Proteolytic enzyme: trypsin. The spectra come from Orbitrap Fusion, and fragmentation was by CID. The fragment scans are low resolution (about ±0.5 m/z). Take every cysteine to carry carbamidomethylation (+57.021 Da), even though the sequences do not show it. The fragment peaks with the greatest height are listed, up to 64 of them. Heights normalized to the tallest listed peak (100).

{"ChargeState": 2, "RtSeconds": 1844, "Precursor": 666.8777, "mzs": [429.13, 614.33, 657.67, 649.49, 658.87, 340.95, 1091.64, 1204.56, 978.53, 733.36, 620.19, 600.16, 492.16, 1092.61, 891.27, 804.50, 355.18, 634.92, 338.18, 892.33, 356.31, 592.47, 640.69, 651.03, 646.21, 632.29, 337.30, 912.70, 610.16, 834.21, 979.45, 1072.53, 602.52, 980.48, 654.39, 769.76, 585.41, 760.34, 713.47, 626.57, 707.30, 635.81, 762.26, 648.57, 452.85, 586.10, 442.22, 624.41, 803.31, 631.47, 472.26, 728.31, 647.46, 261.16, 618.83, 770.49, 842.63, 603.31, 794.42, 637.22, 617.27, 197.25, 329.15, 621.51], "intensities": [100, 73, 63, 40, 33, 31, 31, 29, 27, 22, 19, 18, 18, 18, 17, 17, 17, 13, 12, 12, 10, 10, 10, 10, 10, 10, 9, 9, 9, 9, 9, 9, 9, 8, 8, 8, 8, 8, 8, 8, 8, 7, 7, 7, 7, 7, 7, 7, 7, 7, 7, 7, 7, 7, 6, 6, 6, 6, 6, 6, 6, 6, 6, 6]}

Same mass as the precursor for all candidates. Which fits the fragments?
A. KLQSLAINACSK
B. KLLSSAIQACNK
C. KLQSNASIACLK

The answer is KLLSSAIQACNK, option B.

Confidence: 0.99
Marked peaks:
* 261.16 = y2
* 337.30 = b3-H2O
* 338.18 = b3-NH3
* 355.18 = b3
* 442.22 = b4
* 492.16 = y4
* 600.16 = b6
* 620.19 = y5
* 657.67 = precursor-H2O²⁺
* 713.47 = b7
* 733.36 = y6
* 804.50 = y7
* 891.27 = y8
* 892.33 = y8 iso1
* 912.70 = b9
* 978.53 = y9
* 979.45 = y9 iso1
* 1072.53 = b10
* 1091.64 = y10
* 1092.61 = y10 iso1
* 1204.56 = y11